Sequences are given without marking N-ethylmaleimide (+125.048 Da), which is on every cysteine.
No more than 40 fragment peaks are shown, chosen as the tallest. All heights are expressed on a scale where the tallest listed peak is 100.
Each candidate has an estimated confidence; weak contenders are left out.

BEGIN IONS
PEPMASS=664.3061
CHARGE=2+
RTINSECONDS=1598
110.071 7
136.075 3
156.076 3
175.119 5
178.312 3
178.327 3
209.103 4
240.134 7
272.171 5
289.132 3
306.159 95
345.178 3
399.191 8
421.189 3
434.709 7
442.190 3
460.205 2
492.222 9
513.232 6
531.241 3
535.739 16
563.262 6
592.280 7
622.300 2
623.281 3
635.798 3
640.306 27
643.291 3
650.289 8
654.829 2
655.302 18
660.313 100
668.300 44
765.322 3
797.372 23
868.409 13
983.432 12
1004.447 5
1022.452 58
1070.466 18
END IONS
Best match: GSLSDAHPAADMR
Confidence in the match: very strong
Elemental formula: C53H86N18O20S; Theoretical neutral mass: 1326.5986 Da; Intensity explained: 95%; Backbone bonds with an ion: 12 of 12; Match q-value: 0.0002; From protein: BY PROTMAP: gi|342319280|gb|EGU11229.1| Serine/arginine repetitive matrix protein 2 [Rhodotorula glutinis ATCC 204091] (FGENESH: predicted gene_1.830, A0A0K3C5K5); Protein positions: 162-174; Protein's organism: Rhodotorula toruloides
Fragment ions:
110.071 imm(H)
175.119 y1
209.103 int(AH)
240.134 b3-H2O
289.132 y2-NH3
306.159 y2
345.178 b4
399.191 y7++
421.189 y3
434.709 y8++
442.190 b5-H2O
460.205 b5
492.222 y4
513.232 b6-H2O
531.241 b6
535.739 y10++
563.262 y5
592.280 y11++
635.798 y12++
640.306 a7
643.291 y6-NH3
650.289 b7-H2O
655.302 prec-H2O++
660.313 y6
668.300 b7
797.372 y7
868.409 y8
983.432 y9
1004.447 b11-H2O
1022.452 b11
1070.466 y10

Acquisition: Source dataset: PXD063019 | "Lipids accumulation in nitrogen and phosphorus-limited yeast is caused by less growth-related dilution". Species in the dataset: Yarrowia lipolytica and Rhodotorula toruloides. The protease used was trypsin. Tandem mass spectra were obtained by HCD.